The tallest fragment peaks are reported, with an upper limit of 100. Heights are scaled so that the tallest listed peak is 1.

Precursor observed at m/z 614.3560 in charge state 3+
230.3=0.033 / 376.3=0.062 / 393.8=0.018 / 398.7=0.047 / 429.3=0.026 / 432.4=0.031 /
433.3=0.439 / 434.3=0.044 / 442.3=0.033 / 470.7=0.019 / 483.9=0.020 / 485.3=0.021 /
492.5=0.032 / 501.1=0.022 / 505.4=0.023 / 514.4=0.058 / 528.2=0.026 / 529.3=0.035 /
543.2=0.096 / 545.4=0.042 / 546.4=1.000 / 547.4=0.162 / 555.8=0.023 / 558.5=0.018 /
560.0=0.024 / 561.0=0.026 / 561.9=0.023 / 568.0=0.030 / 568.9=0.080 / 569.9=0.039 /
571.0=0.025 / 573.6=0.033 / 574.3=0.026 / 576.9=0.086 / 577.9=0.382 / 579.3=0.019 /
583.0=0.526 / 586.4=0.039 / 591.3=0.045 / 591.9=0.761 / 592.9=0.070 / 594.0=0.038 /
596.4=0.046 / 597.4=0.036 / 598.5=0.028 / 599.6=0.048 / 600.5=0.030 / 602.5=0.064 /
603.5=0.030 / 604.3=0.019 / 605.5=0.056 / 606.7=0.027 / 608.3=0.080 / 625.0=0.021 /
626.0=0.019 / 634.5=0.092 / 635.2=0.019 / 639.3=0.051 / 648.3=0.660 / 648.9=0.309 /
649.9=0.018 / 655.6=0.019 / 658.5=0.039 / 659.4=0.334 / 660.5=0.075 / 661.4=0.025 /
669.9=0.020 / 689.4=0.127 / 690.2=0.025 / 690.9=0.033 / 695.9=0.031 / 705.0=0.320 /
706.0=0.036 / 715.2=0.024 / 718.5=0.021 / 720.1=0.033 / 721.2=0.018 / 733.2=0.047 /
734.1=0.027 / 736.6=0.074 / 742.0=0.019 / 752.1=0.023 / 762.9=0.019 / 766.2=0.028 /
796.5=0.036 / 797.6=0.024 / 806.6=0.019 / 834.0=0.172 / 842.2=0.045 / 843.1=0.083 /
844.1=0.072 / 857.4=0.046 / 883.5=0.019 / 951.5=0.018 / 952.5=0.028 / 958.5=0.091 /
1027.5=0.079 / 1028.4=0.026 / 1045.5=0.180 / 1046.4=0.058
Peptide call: [+229.1629]-SWWPATSHIIGK[+229.1629] - near certain
PTMs: a TMT 6/10/11-plex tag on the N-terminus and a TMT 6/10/11-plex tag on K12
Calculated mass: 1840.0401 Da
Share of listed intensity explained: 59%
Protein match: Methionine--tRNA ligase, mitochondrial (Mars2, Q499X9)
Residues: 292-303
Species: Mus musculus
Measured neutral mass: 1840.046 Da
Order not shown by the fragments: S1-W2, P4-A5
Peak annotations: 376.3 is y1; 433.3 is y2; 434.3 is y2 13C; 442.3 is y6^2; 546.4 is y3; 547.4 is y3 13C; 576.9 is y9^2; 583.0 is b8-18^2; 591.9 is b8^2; 648.3 is b9^2; 659.4 is y4; 660.5 is y4 13C; 669.9 is y10^2; 689.4 is b3; 690.2 is b3 13C; 705.0 is b10^2; 796.5 is y5; 857.4 is b5; 883.5 is y6; 958.5 is b6; 1045.5 is b7; 1046.4 is b7 13C

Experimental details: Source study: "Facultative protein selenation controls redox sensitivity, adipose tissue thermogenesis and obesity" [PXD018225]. Sample origin: Mus musculus. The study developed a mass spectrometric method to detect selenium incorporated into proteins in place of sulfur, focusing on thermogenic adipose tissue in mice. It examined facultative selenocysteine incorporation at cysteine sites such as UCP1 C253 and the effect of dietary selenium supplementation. Protein cleavage by trypsin. Setup: LTQ Orbitrap Velos, CID. Fragment m/z values are accurate only to about 0.5.